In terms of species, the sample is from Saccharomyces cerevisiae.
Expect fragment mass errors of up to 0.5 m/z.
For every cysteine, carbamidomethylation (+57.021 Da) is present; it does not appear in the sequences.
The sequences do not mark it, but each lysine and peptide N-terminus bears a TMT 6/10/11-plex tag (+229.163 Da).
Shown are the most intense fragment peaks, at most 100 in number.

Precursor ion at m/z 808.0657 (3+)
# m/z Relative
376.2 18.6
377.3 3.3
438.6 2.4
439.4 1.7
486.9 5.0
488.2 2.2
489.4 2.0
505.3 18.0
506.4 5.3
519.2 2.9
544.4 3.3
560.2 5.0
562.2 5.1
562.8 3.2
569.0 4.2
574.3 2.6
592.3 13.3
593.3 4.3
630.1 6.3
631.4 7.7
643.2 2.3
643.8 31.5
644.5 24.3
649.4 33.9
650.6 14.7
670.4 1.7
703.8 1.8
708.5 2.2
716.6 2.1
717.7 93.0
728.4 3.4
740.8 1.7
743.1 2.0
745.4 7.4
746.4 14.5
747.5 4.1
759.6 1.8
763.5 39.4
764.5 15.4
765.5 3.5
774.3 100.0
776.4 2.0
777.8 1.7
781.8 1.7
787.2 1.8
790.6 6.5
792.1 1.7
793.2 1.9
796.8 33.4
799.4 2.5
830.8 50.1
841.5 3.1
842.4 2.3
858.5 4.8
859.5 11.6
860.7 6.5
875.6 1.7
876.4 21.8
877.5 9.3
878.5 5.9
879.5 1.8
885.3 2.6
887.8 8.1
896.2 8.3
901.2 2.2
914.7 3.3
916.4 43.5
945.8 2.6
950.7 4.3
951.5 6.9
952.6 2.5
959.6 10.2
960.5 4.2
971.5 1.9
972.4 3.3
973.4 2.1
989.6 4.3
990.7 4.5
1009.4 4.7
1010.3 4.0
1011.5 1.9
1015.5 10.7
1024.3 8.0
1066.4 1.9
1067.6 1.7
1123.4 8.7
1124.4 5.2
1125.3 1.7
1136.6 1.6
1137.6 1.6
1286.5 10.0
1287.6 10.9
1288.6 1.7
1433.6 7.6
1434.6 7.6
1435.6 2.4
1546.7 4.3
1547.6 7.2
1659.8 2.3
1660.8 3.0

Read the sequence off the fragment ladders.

The precursor, m/z 808.0657 with charge state 3+, has neutral mass 2421.175 Da.

y-ion series, C-terminus onward, starting at 19.018 (water plus a proton):
y1 376.2: +357.2 = K(+229.16)
y2 505.3: +129.1 = E
y3 592.3: +87.0 = S
y4 649.4: +57.1 = G
y5 763.5: +114.1 = N
y6 876.4: +112.9 = L/I
y7 989.6: +113.2 = L/I
The last y ion falls 1432.6 short of MH+, which corresponds to unidentified residues

b series (read from the N-terminus; start 1.007, a proton):
b2 519.2: +518.2 = a gap consistent with C(+57.02) + E, after taking off the terminal +229.16
b(n) 1009.4: +490.2 = unidentified residues
b(n) 1066.4: +57.0 = G
b(n) 1123.4: +57.0 = G
b(n) 1286.5: +163.1 = Y
b(n) 1433.6: +147.1 = F
b(n) 1546.7: +113.1 = L/I

Putting the steps together: (518.2 Da)(490.2 Da)GGYFLLNGSEK. This is not a full sequence. I and L are not distinguished.

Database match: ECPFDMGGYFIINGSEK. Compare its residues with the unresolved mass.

(tmt)-EC(cam) accounts for the 518.2 gap (calc. 518.236).
PFDM accounts for the 490.2 gap (calc. 490.189).
Its calculated mass is 2421.175 Da, and the precursor gives 2421.175.

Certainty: 0.99
Fragment ions: y1 376.2 | y1 13C 377.3 | y2-NH3 488.2 | y2 505.3 | y2 13C 506.4 | b2 519.2 | b8++ 562.2 | y8++ 569.0 | y3-H2O 574.3 | y3 592.3 | y3 13C 593.3 | y4-H2O 631.4 | b9++ 643.8 | y4 649.4 | b10++ 717.7 | y5-NH3 746.4 | y5-NH3 13C 747.5 | y5 763.5 | y5 13C 764.5 | b11++ 774.3 | b12++ or y13++ 830.8 | y6-H2O 858.5 | y6-NH3 859.5 | y6-NH3 13C 860.7 | y6 876.4 | y6 13C 877.5 | b13++ 887.8 | b14++ 916.4 | b15++ 959.6 | y7 989.6 | b6 1009.4 | b7 1066.4 | b8 1123.4 | b8 13C 1124.4 | b9 1286.5 | b10 1433.6 | b10 13C 1434.6 | b11 1546.7